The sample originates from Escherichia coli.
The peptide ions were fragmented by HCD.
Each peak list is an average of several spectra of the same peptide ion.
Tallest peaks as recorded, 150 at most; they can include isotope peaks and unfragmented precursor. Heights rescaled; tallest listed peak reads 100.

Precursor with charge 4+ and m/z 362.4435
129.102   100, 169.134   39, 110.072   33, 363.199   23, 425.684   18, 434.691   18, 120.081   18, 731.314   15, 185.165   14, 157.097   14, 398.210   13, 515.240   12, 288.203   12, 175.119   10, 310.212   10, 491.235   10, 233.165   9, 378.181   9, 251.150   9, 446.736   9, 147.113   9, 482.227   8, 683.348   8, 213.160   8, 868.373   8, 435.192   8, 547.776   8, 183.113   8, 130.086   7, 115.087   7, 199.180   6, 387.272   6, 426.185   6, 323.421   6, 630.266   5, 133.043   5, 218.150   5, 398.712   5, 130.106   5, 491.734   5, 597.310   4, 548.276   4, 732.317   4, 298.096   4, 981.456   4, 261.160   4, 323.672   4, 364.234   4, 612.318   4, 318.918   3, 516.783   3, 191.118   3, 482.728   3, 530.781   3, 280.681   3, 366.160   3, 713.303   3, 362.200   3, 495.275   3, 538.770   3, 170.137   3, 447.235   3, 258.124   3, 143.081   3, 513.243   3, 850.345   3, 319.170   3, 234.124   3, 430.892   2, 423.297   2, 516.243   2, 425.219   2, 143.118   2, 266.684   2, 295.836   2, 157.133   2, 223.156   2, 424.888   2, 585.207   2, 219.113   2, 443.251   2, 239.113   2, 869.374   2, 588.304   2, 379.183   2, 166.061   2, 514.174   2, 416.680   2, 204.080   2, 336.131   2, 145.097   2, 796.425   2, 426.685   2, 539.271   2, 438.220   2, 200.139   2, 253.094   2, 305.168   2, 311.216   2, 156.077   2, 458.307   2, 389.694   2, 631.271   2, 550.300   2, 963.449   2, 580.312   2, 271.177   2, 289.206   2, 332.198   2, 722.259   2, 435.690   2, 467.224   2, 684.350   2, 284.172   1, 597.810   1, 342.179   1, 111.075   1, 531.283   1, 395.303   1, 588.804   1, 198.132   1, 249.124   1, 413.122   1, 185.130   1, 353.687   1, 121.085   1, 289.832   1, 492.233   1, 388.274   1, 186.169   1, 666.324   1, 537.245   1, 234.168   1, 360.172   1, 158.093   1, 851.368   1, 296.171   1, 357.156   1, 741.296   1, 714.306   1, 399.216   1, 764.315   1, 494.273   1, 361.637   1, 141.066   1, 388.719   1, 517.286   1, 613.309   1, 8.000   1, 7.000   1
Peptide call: GVPVILHTDHC(+57.02)AK
Match confidence: confident
Theoretical neutral mass: 1445.7449 Da
Bonds covered: 11 of 12
Source protein: Fructose-bisphosphate aldolase class 2 (fbaA, P0AB71)
Residues: 102-114
Order taken from the database: G1-V2
Fragment ions: 129.10 a2, 110.07 immonium H, 425.68 y7-H2O 2+, 434.69 y7 2+, 731.31 y6, 185.17 int(VI-CO), 157.10 b2, 515.24 y4, 310.21 int(PVI), 491.24 y8 2+, 378.18 y3, 251.15 int(LH), 147.11 y1, 482.23 y8-H2O 2+, 213.16 int(VI), 868.37 y7, 435.19 y7 2+ M+1, 547.78 y9 2+, 130.09 y1-NH3, 426.19 y7-H2O 2+ M+1, 323.42 y11 4+, 630.27 y5, 133.04 immonium C(cam), 218.15 y2, 130.11 a2 M+1, 491.73 y8 2+ M+1, 597.31 y10 2+, 548.28 y9 2+ M+1, 732.32 y6 M+1, 298.10 int(HC(+57.02)), 981.46 y8, 323.67 y11 4+ M+1, 364.23 int(ILH), 482.73 y8-H2O 2+ M+1, 366.16 y6 2+, 713.30 y6-H2O, 538.77 y9-H2O 2+, 258.12 y4 2+, 430.89 y11 3+, 423.30 int(PVIL), 516.24 y4 M+1, 223.16 int(LH-CO), 239.11 int(HT), 869.37 y7 M+1, 588.30 y10-H2O 2+, 379.18 y3 M+1, 514.17 int(TDHC(+57.02)), 426.69 y7-H2O 2+ M+2, 539.27 y9-H2O 2+ M+1, 200.14 y2-H2O, 253.09 int(DH), 311.22 int(PVI) M+1, 631.27 y5 M+1, 963.45 y8-H2O, 435.69 y7 2+ M+2, 467.22 int(LHTD), 597.81 y10 2+ M+1, 111.08 immonium H M+1, 588.80 y10-H2O 2+ M+1, 413.12 int(DHC(+57.02)), 492.23 y8 2+ M+2, 186.17 int(VI-CO) M+1, 360.17 y3-H2O, 357.16 y6-H2O 2+, 714.31 y6-H2O M+1